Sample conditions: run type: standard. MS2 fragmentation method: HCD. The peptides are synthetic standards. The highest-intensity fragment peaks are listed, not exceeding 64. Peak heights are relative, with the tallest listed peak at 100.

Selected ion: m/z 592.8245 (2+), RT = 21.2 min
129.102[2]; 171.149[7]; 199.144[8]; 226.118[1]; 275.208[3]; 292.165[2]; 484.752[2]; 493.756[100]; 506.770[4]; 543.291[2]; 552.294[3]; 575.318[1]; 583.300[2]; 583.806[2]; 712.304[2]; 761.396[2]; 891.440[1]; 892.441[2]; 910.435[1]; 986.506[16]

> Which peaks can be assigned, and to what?
y2 +KK 275.21, y5 +GQD 575.32, y6 +W 761.40, y8 +PQ 986.51, y8++ 493.76, y9++ +V 543.29, b2 +VV 199.14, b8 910.44, y1-H2O 129.10, y8-H2O++ 484.75, a2 171.15, PQ internal 226.12, PQWGQD internal 712.30

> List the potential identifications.
VVPQWGQDKK
Conf.: near certain

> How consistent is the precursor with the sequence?
Referenced to the computed m/z of 592.8248, the error is -0.4 ppm.